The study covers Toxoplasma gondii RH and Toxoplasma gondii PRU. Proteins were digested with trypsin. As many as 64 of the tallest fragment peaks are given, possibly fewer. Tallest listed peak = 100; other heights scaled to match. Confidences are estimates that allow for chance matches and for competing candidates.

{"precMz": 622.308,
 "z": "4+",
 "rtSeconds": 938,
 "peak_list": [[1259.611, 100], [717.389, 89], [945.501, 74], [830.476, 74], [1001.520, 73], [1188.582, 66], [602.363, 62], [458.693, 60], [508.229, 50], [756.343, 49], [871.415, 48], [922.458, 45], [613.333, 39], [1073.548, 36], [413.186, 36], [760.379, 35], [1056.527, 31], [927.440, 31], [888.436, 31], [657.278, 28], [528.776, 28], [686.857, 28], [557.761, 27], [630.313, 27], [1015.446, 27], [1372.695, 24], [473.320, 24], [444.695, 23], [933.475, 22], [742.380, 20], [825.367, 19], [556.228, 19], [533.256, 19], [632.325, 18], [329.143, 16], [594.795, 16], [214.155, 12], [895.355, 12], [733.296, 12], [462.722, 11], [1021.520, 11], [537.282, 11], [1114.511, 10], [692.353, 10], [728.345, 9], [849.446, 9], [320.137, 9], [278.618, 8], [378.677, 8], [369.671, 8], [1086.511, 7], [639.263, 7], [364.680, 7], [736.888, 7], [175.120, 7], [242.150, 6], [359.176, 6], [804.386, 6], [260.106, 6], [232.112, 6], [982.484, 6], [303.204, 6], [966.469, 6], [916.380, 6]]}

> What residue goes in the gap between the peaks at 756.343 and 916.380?
The step is 160.037; cysteine (C) with carbamidomethylation has residue mass 160.031 and matches it.

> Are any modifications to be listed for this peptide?
Yes: oxidation on M1 and carbamidomethylation on C7.

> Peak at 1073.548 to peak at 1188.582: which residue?
A gap of 115.034 fits aspartate (D), residue mass 115.027.

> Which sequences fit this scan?
1. M[Oxidation]RHDTVC[Carbamidomethyl]VVLADQDLDEGKIR (99%)

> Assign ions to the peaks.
{"y1": 175.120, "internal VC[Carbamidomethyl]-CO": 232.112, "internal VC[Carbamidomethyl]": 260.106, "b4²⁺": 278.618, "b5-H2O²⁺": 320.137, "b5²⁺": 329.143, "internal VC[Carbamidomethyl]V": 359.176, "b6-H2O²⁺": 369.671, "b6²⁺": 378.677, "b7²⁺": 458.693, "y4": 473.320, "b8²⁺": 508.229, "y9-NH3²⁺": 528.776, "y9²⁺": 537.282, "b4": 556.228, "b9²⁺": 557.761, "y10²⁺": 594.795, "y5": 602.363, "y11²⁺": 630.313, "b5-H2O": 639.263, "b5": 657.278, "y12²⁺": 686.857, "b6-CH4SO": 692.353, "y6": 717.389, "b6": 756.343, "y7": 830.476, "b7": 916.380, "y8": 945.501, "b8": 1015.446, "y9-NH3": 1056.527, "y9": 1073.548, "b9": 1114.511, "y10": 1188.582, "y11": 1259.611, "y12": 1372.695}

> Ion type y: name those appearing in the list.
y1, y4, y5, y6, y7, y8, y9, y10, y11 and y12.

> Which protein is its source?
Cell division protein CDC48CY (TGVEG_273090, B9PFU8, Toxoplasma gondii), residues 65 to 85 (not unique: other genes encoding it, 1).

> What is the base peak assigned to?
The peak at m/z 1259.611 comes from y11, that is, the last 11 residues (ADQDLDEGKIR), charge 1+.

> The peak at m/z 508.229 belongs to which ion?
Identity of m/z 508.229: b8²⁺ - the first 8 residues (MRHDTVCV), charge 2+.